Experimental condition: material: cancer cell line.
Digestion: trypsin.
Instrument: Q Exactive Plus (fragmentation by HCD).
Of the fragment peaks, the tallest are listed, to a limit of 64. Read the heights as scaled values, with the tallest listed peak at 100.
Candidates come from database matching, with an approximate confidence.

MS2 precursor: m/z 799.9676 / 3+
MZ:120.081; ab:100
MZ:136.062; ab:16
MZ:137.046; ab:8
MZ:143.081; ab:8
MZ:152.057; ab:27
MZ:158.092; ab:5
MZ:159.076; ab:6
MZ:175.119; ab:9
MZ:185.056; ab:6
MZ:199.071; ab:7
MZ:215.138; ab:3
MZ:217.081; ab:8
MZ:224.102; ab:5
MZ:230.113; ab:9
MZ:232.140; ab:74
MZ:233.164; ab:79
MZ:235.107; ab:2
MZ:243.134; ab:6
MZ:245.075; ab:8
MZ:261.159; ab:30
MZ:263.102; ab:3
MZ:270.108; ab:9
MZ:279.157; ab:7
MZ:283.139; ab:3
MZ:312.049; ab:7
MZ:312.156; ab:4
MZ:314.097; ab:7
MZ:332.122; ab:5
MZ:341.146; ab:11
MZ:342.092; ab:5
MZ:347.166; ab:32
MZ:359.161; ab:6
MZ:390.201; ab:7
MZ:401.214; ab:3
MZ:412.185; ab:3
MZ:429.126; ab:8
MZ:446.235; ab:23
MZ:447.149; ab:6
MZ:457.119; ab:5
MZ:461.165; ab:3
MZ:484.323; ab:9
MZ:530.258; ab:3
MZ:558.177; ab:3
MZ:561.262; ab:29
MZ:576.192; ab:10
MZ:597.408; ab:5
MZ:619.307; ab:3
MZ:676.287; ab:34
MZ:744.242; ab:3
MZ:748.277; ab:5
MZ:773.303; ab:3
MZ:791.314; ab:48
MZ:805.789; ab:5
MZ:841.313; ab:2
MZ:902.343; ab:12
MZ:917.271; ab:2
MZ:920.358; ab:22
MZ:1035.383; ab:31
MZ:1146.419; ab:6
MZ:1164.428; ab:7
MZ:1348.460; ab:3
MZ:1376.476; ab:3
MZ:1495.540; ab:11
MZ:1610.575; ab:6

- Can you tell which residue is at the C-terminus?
  Arginine (R).

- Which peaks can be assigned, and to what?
  - 175.119: y1
- 232.140: y2
- 347.166: y3
- 446.235: y4
- 561.262: y5
- 676.287: y6
- 791.314: y7
- 920.358: y8
- 1035.383: y9
- 1164.428: y10
- 261.159: b2
- 390.201: b3
- 619.307: b6
- 158.092: y1-NH3
- 773.303: y7-H2O
- 902.343: y8-H2O
- 1146.419: y10-H2O
- 1495.540: y13-H3PO4
- 748.277: y13-H3PO4(2+)
- 1610.575: y14-H3PO4
- 805.789: y14-H3PO4(2+)
- 841.313: y15-H3PO4(2+)
- 530.258: b5-H2O
- 233.164: a2
- 143.081: AA internal
- 159.076: SA internal
- 199.071: ES-H2O internal
- 215.138: LE-CO internal
- 217.081: ES internal
- 230.113: SAA internal
- 235.107: DF-CO internal
- 243.134: LE internal
- 245.075: DE internal
- 263.102: DF internal
- 120.081: imm. F

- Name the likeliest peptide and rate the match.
  FLESAAADFS[Phospho]DEDEDDDVDGR - 99%

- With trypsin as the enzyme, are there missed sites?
  No site was missed.